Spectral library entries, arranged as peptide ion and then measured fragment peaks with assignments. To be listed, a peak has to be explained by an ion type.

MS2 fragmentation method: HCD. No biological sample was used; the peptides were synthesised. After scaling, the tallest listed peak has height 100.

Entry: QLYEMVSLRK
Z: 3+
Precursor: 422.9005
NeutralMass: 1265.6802
mz_values: [129.102, 130.087, 136.076, 147.113, 173.128, 201.123, 214.155, 224.139, 225.121, 233.096, 242.149, 252.169, 261.090, 265.118, 286.188, 293.113, 301.702, 303.214, 357.224, 367.223, 387.203, 388.191, 405.216, 416.298, 431.743, 485.320, 486.305, 503.330, 513.274, 516.245, 534.255, 602.398, 647.285, 733.438, 844.475, 862.479]
intensity_values: [13, 4, 75, 9, 5, 6, 10, 16, 5, 5, 6, 10, 3, 23, 4, 31, 6, 6, 6, 11, 10, 6, 3, 12, 6, 3, 6, 100, 7, 41, 5, 46, 15, 32, 4, 11]
ion: ["y1-H2O", "y1-NH3", "immonium Y", "y1", "internal-SL-CO", "internal-SL", "a2", "b2-H2O", "b2-NH3", "internal-EM-CO", "b2", "y4²⁺", "internal-EM", "internal-YE-CO", "y2-NH3", "internal-YE", "y5²⁺", "y2", "internal-SLR", "y6²⁺", "b3-H2O", "b3-NH3", "b3", "y3", "y7²⁺", "y4-H2O", "y4-NH3", "y4", "y8²⁺", "b4-H2O", "b4", "y5", "b5-H2O", "y6", "y7-H2O", "y7"]
Chance of being right: 99%